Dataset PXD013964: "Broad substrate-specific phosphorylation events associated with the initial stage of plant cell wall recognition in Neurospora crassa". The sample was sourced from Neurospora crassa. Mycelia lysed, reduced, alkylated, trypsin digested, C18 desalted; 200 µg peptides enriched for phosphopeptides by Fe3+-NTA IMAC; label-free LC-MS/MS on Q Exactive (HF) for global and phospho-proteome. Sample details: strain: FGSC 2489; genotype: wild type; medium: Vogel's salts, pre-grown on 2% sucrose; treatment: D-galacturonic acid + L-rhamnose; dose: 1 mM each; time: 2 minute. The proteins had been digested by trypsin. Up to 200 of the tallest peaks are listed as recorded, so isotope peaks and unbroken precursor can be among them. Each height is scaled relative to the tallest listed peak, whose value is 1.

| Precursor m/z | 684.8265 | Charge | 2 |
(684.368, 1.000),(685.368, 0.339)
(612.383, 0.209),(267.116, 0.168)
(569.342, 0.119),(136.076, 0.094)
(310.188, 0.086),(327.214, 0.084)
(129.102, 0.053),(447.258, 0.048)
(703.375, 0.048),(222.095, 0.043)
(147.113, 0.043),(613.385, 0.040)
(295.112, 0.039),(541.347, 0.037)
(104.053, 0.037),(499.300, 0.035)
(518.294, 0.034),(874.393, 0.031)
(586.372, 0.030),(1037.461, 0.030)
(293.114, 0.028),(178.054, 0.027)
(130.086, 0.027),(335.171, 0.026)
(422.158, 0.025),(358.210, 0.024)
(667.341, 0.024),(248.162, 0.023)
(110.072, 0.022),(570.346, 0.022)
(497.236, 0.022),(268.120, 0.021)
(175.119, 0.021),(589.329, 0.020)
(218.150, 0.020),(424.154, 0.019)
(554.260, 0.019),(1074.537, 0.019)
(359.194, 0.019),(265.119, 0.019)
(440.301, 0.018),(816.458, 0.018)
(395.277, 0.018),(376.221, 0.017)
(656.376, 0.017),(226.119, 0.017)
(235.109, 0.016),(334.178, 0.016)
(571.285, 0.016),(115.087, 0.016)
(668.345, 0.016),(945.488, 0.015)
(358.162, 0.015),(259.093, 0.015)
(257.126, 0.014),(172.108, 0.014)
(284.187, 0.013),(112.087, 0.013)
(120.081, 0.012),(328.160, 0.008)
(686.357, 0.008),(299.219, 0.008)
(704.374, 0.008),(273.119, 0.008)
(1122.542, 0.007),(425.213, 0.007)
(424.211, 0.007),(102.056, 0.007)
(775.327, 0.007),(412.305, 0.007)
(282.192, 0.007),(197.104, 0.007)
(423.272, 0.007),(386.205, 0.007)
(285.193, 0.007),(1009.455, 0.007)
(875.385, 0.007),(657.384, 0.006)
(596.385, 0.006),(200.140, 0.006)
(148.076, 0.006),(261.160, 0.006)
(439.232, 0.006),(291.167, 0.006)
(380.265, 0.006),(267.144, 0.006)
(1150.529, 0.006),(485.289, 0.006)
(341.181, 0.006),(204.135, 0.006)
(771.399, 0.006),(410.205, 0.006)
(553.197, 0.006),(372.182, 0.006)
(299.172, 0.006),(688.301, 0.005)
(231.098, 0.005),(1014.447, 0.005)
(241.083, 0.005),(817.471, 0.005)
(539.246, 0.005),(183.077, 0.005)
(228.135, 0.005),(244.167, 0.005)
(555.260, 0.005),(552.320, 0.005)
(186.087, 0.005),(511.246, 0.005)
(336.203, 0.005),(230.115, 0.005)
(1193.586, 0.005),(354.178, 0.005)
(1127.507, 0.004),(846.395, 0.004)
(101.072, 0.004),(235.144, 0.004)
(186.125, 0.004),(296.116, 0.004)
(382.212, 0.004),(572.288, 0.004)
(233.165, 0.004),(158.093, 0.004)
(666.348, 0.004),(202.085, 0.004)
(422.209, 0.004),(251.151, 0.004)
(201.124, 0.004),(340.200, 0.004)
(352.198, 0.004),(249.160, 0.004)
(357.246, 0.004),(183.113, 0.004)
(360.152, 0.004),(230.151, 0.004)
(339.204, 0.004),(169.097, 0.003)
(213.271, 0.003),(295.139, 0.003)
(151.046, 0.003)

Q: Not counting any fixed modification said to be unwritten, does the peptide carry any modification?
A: No.

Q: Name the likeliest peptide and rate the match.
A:
  MYEEINAAAQTK (confidence 99%)

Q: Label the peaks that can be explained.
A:
| m/z | ion |
|---|---|
| 101.07 | imm(Q) |
| 102.06 | imm(E) |
| 104.05 | imm(M) |
| 129.10 | y1-H2O |
| 130.09 | y1-NH3 |
| 136.08 | imm(Y) |
| 147.11 | y1 |
| 230.15 | y2-H2O |
| 248.16 | y2 |
| 257.13 | int(NAA) |
| 267.12 | a2 |
| 268.12 | a2 13C |
| 295.11 | b2 |
| 296.12 | b2 13C |
| 299.17 | int(INA) |
| 328.16 | int(NAAA) |
| 358.21 | y3-H2O |
| 359.19 | y3-NH3 |
| 376.22 | y3 |
| 422.16 | int(YEE) |
| 424.15 | b3 |
| 447.26 | y4 |
| 518.29 | y5 |
| 553.20 | b4 |
| 589.33 | y6 |
| 703.38 | y7 |
| 704.37 | y7 13C |
| 816.46 | y8 |
| 1074.54 | y10 |

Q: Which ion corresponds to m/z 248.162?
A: The signal at m/z 248.162 is annotated y2: the last 2 residues (TK), charge 1+.

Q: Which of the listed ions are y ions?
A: y1, y2, y3, y4, y5, y6, y7, y8 and y10.

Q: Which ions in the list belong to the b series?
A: b2, b3 and b4.

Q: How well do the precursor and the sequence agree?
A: m/z calculated: 684.8268. Resulting error: -0.5 ppm.